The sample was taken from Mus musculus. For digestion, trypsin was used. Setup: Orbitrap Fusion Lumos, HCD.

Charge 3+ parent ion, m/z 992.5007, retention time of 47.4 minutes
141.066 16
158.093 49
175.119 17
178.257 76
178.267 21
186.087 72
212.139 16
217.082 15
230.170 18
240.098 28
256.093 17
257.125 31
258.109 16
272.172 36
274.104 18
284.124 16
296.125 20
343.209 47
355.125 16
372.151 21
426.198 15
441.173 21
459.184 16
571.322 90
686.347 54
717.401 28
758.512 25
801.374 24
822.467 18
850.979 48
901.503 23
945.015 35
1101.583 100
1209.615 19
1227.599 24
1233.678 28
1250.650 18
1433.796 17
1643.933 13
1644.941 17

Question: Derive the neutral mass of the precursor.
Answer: Neutral mass: 2974.480 Da; formula: (m/z − 1.00728) × 3.

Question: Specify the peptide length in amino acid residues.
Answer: 26 residues long.

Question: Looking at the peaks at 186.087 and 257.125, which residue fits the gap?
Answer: The spacing comes out at 71.038. That corresponds to alanine (A), residue mass 71.037.

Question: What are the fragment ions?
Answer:
158.093	a2
175.119	y1
186.087	b2
217.082	SE internal
240.098	b3-NH3
256.093	ADS-H2O internal
257.125	b3
258.109	AAD internal
272.172	y2
274.104	ADS internal
343.209	y3
355.125	b4-NH3
372.151	b4
441.173	b5-H2O
459.184	b5
571.322	y5
686.347	y6
717.401	y10++
801.374	y7
822.467	y12++
850.979	y13++
901.503	y14++
945.015	y15++
1101.583	y18++
1209.615	y20++
1233.678	y8
1250.650	y21-NH3++
1433.796	y10
1643.933	y12
1644.941	y12 13C

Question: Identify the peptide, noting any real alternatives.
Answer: NAADSVSEPSESTGPITVK[TMTpro]DDVEAPR - firm

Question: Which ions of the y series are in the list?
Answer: y1, y2, y3, y5, y6, y7, y8, y10, y12, y13, y14, y15, y18 and y20.

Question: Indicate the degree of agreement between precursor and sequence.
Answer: Expected m/z 992.4970; deviation +3.7 ppm.

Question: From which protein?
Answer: Titin (Ttn, A2ASS6), residues 27552 to 27577.